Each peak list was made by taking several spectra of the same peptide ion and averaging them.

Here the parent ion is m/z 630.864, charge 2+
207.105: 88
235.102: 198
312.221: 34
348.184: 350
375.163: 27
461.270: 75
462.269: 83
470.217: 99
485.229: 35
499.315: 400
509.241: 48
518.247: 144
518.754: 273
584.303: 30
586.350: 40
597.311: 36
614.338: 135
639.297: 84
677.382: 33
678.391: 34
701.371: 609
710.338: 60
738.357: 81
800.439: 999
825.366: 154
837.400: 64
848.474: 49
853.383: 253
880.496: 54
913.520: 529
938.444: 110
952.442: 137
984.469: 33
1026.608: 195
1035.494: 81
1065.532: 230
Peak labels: 207.105 a2+; 235.102 b2+; 348.184 b3+; 461.270 b4+; 499.315 y5+; 597.311 y6-NH3+; 614.338 y6+; 701.371 y7+; 800.439 y8+; 913.520 y9+; 1026.608 y10+
Leading candidate: SFLIVSDPAIAK
How sure: firm
Modifications: none | Monoisotopic mass: 1259.7125 Da | Bonds covered: 6 of 11

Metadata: Species sampled: Zea mays. Fragmented using CID.